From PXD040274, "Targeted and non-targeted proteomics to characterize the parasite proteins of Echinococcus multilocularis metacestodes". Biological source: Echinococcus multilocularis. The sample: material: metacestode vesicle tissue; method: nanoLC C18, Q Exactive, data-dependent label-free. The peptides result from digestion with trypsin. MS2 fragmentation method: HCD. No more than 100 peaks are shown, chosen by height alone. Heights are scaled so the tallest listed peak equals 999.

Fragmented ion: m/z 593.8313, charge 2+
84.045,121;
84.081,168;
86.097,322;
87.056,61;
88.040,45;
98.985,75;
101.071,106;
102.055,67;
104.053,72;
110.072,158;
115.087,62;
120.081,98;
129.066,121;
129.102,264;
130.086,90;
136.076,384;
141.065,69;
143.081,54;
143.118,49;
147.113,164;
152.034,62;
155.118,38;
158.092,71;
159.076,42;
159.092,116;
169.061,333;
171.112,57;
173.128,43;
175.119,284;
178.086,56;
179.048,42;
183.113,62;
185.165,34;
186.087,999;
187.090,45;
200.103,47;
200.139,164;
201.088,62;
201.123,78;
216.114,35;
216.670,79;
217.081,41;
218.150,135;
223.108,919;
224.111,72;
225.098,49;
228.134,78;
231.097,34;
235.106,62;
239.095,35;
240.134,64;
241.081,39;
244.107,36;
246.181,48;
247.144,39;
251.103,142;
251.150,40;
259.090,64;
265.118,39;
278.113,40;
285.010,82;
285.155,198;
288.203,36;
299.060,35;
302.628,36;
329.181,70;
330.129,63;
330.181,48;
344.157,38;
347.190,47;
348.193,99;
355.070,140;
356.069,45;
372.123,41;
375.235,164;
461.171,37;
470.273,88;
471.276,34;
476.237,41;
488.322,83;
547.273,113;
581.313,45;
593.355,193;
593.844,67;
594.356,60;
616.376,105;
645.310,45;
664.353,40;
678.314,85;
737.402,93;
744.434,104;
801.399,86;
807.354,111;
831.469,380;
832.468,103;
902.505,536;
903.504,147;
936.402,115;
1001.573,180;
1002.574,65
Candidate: GQVASQQISIR
Reliability: 99%
Modified residues: none | Calculated mass: 1185.6466 Da | Mass error: +1.2 ppm | Intensity explained: 39% | Bonds covered: 9 of 10 | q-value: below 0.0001 | Taxon: Echinococcus multilocularis | Order not fixed by the main ion series: G1-Q2
Assigned peaks:
  84.05 Q-NH3 immonium
  86.10 L/I immonium
  101.07 Q immonium
  158.09 a2
  169.06 b2-NH3
  175.12 y1
  186.09 b2
  187.09 b2 13C
  285.16 b3
  288.20 y2
  329.18 internal QIS
  344.16 internal SQQ
  375.24 y3
  488.32 y4
  616.38 y5
  744.43 y6
  831.47 y7
  832.47 y7 13C
  902.51 y8
  903.50 y8 13C
  1001.57 y9
  1002.57 y9 13C